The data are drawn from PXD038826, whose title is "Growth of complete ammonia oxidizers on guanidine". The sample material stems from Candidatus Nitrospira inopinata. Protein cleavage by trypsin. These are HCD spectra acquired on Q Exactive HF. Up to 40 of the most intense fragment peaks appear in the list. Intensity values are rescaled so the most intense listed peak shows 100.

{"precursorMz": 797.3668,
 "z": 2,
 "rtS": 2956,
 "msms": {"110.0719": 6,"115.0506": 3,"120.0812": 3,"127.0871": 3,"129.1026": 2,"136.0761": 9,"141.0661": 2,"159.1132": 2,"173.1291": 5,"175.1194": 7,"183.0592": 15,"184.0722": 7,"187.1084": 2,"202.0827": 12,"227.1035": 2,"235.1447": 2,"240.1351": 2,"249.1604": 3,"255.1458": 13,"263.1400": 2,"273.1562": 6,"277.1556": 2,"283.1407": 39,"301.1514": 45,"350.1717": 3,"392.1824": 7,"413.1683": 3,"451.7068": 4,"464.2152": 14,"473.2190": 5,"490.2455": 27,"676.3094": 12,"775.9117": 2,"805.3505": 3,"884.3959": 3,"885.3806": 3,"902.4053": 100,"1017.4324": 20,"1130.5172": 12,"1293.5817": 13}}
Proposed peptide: [Carbamyl]-ASVYLDPEGEPSMR
How sure: 0.90
PTMs: carbamylation on the N-terminus
Elemental formula: C67H104N18O25S
Mass error: +3.1 ppm
Matched intensity: 88%
Bond coverage: 10 of 13
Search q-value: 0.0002
Source protein: Uncharacterized protein (NITINOP_0677, A0A0S4KTF0)
Order not shown by the fragments: G9-E10, P11-M13
Annotated peaks: 902.4053 -> y_8 | 301.1514 -> b_3 | 283.1407 -> b_3-H2O | 490.2455 -> y_4 | 1017.4324 -> y_9 | 464.2152 -> b_4 | 1293.5817 -> y_11 | 676.3094 -> y_6 | 1130.5172 -> y_10 | 202.0827 -> b_2 | 136.0761 -> immonium Y | 184.0722 -> b_2-H2O | 175.1194 -> y_1 | 392.1824 -> int. YLD | 273.1562 -> a_3 | 473.2190 -> y_4-NH3 | 451.7068 -> y_8^2 | 249.1604 -> int. YL-CO | 884.3959 -> y_8-H2O | 805.3505 -> y_7 | 413.1683 -> int. PEGE | 350.1717 -> int. SVY | 885.3806 -> y_8-NH3 | 115.0506 -> b_1 | 277.1556 -> int. YL | 235.1447 -> int. VY-CO | 227.1035 -> int. PE | 263.1400 -> int. VY | 159.1132 -> int. SV-CO | 187.1084 -> int. SV